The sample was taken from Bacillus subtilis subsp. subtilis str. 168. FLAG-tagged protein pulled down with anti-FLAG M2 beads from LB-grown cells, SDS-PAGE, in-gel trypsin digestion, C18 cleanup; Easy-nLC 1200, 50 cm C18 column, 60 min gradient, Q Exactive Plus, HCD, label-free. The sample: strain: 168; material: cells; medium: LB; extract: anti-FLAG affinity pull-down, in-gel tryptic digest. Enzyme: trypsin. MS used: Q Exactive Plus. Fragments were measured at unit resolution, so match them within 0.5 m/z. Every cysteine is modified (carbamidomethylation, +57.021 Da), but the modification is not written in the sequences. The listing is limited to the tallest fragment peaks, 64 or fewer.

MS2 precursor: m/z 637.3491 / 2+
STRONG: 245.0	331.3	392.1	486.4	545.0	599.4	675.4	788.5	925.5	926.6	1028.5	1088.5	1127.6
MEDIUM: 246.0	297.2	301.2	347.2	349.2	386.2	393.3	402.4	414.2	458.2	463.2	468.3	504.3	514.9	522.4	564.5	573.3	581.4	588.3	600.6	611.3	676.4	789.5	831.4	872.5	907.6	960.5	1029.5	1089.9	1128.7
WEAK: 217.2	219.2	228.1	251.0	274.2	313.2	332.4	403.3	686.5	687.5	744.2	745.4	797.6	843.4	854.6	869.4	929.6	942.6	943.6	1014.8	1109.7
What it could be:
- GKYHLSGEGVVK (near certain)
Formula: C57H92N16O17
Theoretical neutral mass: 1272.6826 Da
Intensity explained: 64%
Bond coverage: 9 of 11
From protein: Enolase (eno, P37869)
Protein's organism: Bacillus subtilis
Precursor neutral mass: 1272.684 Da
Peptide ends: one end was not made by the enzyme
Fragment annotation: y2-H2O 228.1, b3 349.2, y4 402.4, y4 isotope 403.3, a4 458.2, y9²⁺ 463.2, b4-H2O 468.3, b4 486.4, b10²⁺ 514.9, y10²⁺ 545.0, b11²⁺ 564.5, b5-H2O 581.4, y6 588.3, b5 599.4, y7 675.4, y7 isotope 676.4, b6 686.5, y8 788.5, y8 isotope 789.5, b8 872.5, y9 925.5, y9 isotope 926.6, b9 929.6, b10 1028.5, b10 isotope 1029.5, y10 1088.5, b11 1127.6, b11 isotope 1128.7